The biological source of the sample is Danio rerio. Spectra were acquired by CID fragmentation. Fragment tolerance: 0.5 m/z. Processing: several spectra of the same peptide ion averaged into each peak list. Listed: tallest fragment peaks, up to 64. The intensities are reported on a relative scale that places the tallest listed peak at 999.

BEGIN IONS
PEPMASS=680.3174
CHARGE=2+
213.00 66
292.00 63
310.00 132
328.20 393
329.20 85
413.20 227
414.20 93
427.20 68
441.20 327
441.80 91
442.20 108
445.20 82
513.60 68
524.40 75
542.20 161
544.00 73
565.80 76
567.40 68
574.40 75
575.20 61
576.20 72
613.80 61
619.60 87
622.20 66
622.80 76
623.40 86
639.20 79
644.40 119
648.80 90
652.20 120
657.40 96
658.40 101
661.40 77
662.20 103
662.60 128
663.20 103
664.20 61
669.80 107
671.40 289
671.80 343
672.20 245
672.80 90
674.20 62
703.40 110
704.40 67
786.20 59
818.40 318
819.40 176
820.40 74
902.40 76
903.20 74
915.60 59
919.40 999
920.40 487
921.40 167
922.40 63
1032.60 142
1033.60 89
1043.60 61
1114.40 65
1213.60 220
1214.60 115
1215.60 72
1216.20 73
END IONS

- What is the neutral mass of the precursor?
  1358.620 Da, from (m/z − 1.00728) × 2.

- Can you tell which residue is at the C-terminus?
  Lysine, K.

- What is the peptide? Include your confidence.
  DPDITDEEQAVK
Confidence: almost certain, 99%
Also possible: nothing close

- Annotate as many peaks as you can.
  213.00 = b2, 310.00 = b3-18, 328.20 = b3, 413.20 = a4, 427.20 = y4-18, 441.20 = b4, 445.20 = y4, 524.40 = b5-18, 542.20 = b5, 574.40 = y5, 622.80 = y11^2, 639.20 = b6-18, 657.40 = b6, 671.80 = precursor-18^2, 703.40 = y6, 786.20 = b7, 818.40 = y7, 819.40 = y7 M+1, 902.40 = y8-17, 915.60 = b8, 919.40 = y8, 920.40 = y8 M+1, 1032.60 = y9, 1033.60 = y9 M+1, 1043.60 = b9, 1114.40 = b10, 1213.60 = b11, 1214.60 = b11 M+1

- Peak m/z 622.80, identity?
  m/z 622.80 is assigned as y11^2, that is, the last 11 residues (PDITDEEQAVK), charge 2+.